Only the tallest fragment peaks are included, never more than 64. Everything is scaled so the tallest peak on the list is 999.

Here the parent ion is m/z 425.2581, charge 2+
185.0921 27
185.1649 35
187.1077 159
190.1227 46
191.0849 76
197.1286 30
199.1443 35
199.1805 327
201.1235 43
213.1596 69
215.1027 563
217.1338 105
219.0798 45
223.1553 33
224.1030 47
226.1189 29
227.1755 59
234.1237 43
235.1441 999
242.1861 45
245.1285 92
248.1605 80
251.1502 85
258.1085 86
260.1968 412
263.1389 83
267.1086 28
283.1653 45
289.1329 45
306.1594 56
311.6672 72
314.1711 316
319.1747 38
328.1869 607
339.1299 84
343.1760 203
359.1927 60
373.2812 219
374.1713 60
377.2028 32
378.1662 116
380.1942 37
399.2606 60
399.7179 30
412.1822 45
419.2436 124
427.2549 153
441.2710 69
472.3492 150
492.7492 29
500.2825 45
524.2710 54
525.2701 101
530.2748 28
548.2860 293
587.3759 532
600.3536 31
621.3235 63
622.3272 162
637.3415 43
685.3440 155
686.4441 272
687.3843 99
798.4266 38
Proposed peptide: YVDVLIK
Confidence: 99%
Calculated monoisotopic mass: 848.5008 Da; Precursor error: +1.0 ppm; Explained intensity: 49%; Protein's organism: Chlorobaculum tepidum; Measured neutral mass: 848.502 Da; Order not shown by the fragments: I6-K7
Interpreted peaks: a2 (235.1441), int(DVL) (328.1869), y5 (587.3759), y2 (260.1968), int(VDV) (314.1711), y6 (686.4441), y3 (373.2812), int(VDVL) (427.2549), y4 (472.3492), b3 (378.1662), b2-H2O (245.1285), b2 (263.1389), int(DVLI) (441.2710), y2-H2O (242.1861)
Probably co-isolated: M[+15.9949]AAADLHELMR, 3+, precursor 425.21. Ions: b2 (219.0798), y2 (306.1594), y3 (419.2436), y4 (548.2860), y5 (685.3440), y6 (798.4266)

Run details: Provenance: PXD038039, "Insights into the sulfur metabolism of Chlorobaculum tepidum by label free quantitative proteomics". This sample is of Chlorobaculum tepidum TLS origin. The sample: material: whole cell lysate; time: 40 hours post incubation. Digestion of the proteins employed trypsin. Which fragmentation method? HCD.